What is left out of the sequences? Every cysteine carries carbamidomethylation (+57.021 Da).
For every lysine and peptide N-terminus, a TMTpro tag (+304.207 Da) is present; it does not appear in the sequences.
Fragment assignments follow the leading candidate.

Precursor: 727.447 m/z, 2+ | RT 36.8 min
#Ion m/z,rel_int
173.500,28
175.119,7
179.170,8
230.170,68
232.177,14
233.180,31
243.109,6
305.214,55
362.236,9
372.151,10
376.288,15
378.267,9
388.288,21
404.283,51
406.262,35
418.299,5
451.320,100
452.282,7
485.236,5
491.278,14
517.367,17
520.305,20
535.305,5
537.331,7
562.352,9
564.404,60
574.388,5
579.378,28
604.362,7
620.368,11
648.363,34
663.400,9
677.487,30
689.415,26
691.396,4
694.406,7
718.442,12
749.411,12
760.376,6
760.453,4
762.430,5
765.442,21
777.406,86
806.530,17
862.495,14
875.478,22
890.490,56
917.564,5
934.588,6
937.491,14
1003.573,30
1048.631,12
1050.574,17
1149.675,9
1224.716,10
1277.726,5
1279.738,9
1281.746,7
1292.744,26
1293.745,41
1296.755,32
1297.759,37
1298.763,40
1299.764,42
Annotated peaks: {"451.320": "y1", "777.406": "b4", "564.404": "y2", "890.490": "b5", "305.214": "cleaved tag", "406.262": "b1", "648.363": "b3", "1003.573": "b6", "677.487": "y3", "520.305": "b2", "806.530": "y4", "862.495": "a5", "749.411": "a4", "1048.631": "y6", "718.442": "prec-H2O++", "620.368": "a3", "372.151": "internal NQE", "378.267": "a1", "934.588": "y5", "760.376": "b4-NH3", "485.236": "internal NQEI", "917.564": "y5-NH3"}
Proposed peptide: TNQEILK [uncertain, 60%]; TNQELLK [outside chance, 35%]
The I/L forms fit the peaks equally well.

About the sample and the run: The sample derives from Rattus norvegicus. Recorded for this sample: material: whole brain. The proteins were cleaved with trypsin. Peptides were fragmented with HCD and the spectra were recorded on Orbitrap Fusion.